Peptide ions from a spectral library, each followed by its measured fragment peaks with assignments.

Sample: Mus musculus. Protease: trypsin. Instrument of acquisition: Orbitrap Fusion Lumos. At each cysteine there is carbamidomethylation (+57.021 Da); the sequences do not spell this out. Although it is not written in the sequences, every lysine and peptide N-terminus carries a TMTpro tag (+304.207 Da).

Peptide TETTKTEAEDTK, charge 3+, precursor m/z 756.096
107.342	12	?
120.267	11	?
123.214	11	?
147.956	12	?
173.151	25	?
224.448	13	?
230.171	100	?
233.181	24	?
305.216	50	cleaved tag
388.291	19	?
406.261	17	b1
451.323	32	y1
501.282	25	?
535.309	18	b2
552.370	74	y2
667.398	21	y3
680.174	13	?
737.412	16	b4
747.455	12	?
754.439	13	?
857.949	21	b10^2
867.486	33	y5
996.526	22	y6
1014.601	21	?
1019.090	16	?
1047.593	17	?
1053.572	31	?
1055.574	47	?
1056.081	85	?
1097.575	29	y7
1354.699	47	?
1355.718	56	?
1432.160	14	?
Posterior probability: 0.99

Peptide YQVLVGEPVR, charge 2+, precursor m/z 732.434
101.072	4	immonium Q
110.072	31	?
115.088	3	?
116.071	4	?
120.082	6	?
136.077	8	immonium Y
156.077	6	?
158.093	4	y1-NH3
169.135	4	?
175.120	32	y1
197.129	6	?
230.171	21	?
235.120	3	?
257.163	4	y2-NH3
272.174	9	?
305.216	20	cleaved tag
323.227	10	?
354.214	20	y3-NH3
371.243	31	y3
390.305	6	?
404.285	5	?
418.302	9	?
440.282	8	a1
451.321	9	?
468.280	10	b1
489.338	3	?
490.343	8	?
491.316	4	?
508.350	5	?
548.384	3	?
557.307	9	y5
575.423	3	?
584.658	3	?
590.387	7	?
596.338	19	b2
603.422	6	?
634.367	5	?
652.378	3	?
653.377	4	?
654.368	3	?
656.372	6	y6
689.461	7	?
695.411	20	b3
715.392	3	?
751.439	3	y7-H2O
752.446	6	y7-NH3
769.465	5	y7
808.497	12	b4
868.538	7	y8
953.465	3	?
996.579	10	y9
1093.646	4	b7
1159.659	4	?
1216.668	3	?
1234.703	11	?
1290.715	6	?
1291.732	14	?
1292.719	6	?
1302.719	29	?
1307.740	44	?
1308.740	100	?
1336.726	4	?
1337.735	5	?
1346.141	3	?
Posterior probability: 0.99